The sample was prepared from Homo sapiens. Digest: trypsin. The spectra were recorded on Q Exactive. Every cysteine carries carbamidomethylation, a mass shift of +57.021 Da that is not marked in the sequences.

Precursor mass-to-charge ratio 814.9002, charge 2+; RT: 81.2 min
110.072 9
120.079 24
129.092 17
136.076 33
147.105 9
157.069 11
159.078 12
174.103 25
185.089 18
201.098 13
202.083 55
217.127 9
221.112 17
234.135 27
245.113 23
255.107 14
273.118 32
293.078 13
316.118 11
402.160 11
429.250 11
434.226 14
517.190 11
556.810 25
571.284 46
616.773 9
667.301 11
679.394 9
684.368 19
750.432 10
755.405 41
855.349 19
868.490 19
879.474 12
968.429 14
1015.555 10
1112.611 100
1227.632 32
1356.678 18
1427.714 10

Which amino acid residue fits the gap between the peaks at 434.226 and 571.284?
Observed 137.058, residue mass 137.059, matched to histidine (H).

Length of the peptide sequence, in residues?
The peptide has 15 residues.

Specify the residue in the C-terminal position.
Lysine, written K.

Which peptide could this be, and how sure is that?
NSAEDPFIAIHAESK
Probability correct: 0.99

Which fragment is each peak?
ion	m/z
immonium H	110.072
immonium F	120.079
int. SA	159.078
b2	202.083
b3-H2O	255.107
b3	273.118
b4	402.160
int. PFIA	429.250
y4	434.226
b5	517.190
y10++	556.810
y5	571.284
int. PFIAIH	679.394
y6	684.368
y7	755.405
y8	868.490
y9	1015.555
y10	1112.611
y11	1227.632
y12	1356.678
y13	1427.714